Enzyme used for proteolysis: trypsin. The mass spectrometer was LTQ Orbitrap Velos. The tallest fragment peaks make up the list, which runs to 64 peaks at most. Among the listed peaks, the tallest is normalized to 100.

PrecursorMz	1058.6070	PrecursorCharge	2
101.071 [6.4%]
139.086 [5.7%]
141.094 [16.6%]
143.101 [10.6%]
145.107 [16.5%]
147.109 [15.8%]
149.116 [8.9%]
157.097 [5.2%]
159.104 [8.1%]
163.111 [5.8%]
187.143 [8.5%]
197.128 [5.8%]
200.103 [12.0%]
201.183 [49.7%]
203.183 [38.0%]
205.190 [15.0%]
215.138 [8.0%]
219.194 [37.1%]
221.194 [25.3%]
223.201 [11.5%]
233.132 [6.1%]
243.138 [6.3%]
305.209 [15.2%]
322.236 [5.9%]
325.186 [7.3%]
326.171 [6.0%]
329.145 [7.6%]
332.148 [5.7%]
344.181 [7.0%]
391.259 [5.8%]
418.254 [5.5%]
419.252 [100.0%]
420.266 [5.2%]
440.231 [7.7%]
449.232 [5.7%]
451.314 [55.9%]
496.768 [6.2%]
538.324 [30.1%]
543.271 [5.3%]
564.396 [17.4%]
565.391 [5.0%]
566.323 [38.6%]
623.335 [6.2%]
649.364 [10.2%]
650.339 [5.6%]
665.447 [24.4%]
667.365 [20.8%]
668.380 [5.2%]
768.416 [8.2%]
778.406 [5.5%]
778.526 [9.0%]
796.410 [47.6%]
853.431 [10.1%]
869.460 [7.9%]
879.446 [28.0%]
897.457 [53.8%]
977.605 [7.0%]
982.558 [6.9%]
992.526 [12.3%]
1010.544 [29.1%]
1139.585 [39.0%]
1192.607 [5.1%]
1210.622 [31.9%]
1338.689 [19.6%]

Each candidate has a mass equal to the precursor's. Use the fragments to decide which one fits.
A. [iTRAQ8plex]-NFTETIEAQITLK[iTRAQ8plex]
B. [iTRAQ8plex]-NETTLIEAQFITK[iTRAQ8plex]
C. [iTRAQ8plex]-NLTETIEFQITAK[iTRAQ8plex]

The answer is A.

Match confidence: 99%
Fragment ions: 101.071 -> imm(Q), 187.143 -> internal TI-CO, 197.128 -> internal TI-H2O, 200.103 -> internal AQ, 215.138 -> internal TI, 305.209 -> intact tag, 326.171 -> internal ETI-H2O, 329.145 -> internal EAQ, 344.181 -> internal ETI, 391.259 -> a1, 419.252 -> b1, 451.314 -> y1, 538.324 -> a2, 564.396 -> y2, 566.323 -> b2, 649.364 -> b3-H2O, 650.339 -> b3-NH3, 665.447 -> y3, 667.365 -> b3, 768.416 -> a4, 778.406 -> b4-H2O, 778.526 -> y4, 796.410 -> b4, 869.460 -> a5, 879.446 -> b5-H2O, 897.457 -> b5, 977.605 -> y6, 992.526 -> b6-H2O, 1010.544 -> b6, 1139.585 -> b7, 1192.607 -> b8-H2O, 1210.622 -> b8, 1338.689 -> b9